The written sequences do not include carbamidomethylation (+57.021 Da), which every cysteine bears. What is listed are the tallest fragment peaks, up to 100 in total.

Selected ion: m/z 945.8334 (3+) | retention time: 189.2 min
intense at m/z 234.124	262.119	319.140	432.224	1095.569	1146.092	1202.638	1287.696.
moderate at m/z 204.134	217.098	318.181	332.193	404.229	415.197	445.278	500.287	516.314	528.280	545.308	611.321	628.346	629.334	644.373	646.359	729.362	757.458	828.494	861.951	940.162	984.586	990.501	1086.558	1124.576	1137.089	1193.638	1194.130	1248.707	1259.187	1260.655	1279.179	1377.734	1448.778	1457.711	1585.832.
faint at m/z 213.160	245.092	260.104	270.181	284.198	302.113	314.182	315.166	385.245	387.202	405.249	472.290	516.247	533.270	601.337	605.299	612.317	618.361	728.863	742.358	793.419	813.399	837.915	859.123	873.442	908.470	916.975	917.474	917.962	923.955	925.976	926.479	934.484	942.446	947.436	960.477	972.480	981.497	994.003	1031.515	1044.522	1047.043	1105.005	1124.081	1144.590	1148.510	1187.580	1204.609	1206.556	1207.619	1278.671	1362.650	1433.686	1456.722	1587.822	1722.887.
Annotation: 204.134 [y2]; 234.124 [a2]; 245.092 [b2-NH3]; 262.119 [b2]; 284.198 [int(GLL)]; 302.113 [b3-NH3]; 314.182 [y3-H2O]; 315.166 [y3-NH3]; 318.181 [int(FGL)]; 319.140 [b3]; 332.193 [y3]; 385.245 [int(GLLT)]; 404.229 [a4]; 415.197 [b4-NH3]; 432.224 [b4]; 445.278 [y4]; 516.314 [y5]; 528.280 [b5-NH3]; 545.308 [b5]; 618.361 [a6]; 628.346 [b6-H2O]; 629.334 [b6-NH3]; 644.373 [y6]; 646.359 [b6]; 757.458 [y7]; 793.419 [y15++]; 828.494 [y8]; 861.951 [y16++]; 916.975 [y17-H2O++]; 917.474 [y17-NH3++]; 925.976 [y17++]; 926.479 [y17++ isotope]; 940.162 [precursor-NH3+++]; 981.497 [y18-H2O++]; 984.586 [y10]; 990.501 [y18++]; 1031.515 [b19-NH3++]; 1047.043 [y19++]; 1086.558 [y20-H2O++]; 1095.569 [y20++]; 1137.089 [y21-H2O++]; 1146.092 [y21++]; 1193.638 [y22-H2O++]; 1194.130 [y22-NH3++]; 1202.638 [y22++]; 1259.187 [y23++]; 1279.179 [y24-NH3++]; 1287.696 [y24++]; 1377.734 [y13]; 1448.778 [y14]; 1585.832 [y15]; 1722.887 [y16]
Best hit: NFGLLTPIEQHHAETYGVALQALQGK
Assignment confidence: high, 99%
PTMs: none; Chemical formula: C128H199N35O38; Calculated monoisotopic mass: 2834.4715 Da; Explained intensity: 79%; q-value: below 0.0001; Observed mass: 2834.478 Da

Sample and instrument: Sample details: organism: Synechococcus; treatment: cyanophage infection. The protease here was trypsin. Mass spectrometer Q Exactive, fragmentation HCD.